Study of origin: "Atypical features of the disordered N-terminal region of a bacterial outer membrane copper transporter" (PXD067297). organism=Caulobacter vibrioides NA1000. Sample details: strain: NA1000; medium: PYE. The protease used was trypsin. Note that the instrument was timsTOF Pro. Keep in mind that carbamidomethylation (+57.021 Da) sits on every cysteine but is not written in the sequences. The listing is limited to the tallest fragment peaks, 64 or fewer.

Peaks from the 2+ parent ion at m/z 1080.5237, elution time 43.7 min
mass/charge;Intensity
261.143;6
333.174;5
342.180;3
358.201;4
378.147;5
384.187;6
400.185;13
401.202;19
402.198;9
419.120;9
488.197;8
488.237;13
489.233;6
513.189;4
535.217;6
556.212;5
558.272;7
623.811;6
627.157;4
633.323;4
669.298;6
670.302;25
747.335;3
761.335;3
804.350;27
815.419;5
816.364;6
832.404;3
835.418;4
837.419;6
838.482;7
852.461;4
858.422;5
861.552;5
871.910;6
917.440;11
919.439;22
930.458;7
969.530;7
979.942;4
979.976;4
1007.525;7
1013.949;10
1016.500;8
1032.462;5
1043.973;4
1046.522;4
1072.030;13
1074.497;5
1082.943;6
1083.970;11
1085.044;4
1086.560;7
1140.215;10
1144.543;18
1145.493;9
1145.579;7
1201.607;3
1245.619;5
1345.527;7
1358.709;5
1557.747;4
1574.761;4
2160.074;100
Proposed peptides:
  NGLDTSKVDDVVLGCVSPVGE: highly likely
Calculated mass: 2159.0416 Da
Error: -4.1 ppm
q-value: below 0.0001
Protein match: 3-ketoacyl-CoA thiolase (CCNA_00075, A0A0H3C565)
Position in protein: 43-63
Species: Caulobacter vibrioides
Residues whose order the peaks leave open: N1-D4, T5-V8, D10-V11, C15-V16, P18-E21
Peak assignments: 400.19 -> b4, 401.20 -> y4, 488.24 -> y5, 747.34 -> y7, 804.35 -> y8, 815.42 -> b8, 871.91 -> b17-NH3++, 917.44 -> y9, 930.46 -> b9, 1016.50 -> y10, 1072.03 -> parent-NH3++, 1144.54 -> b11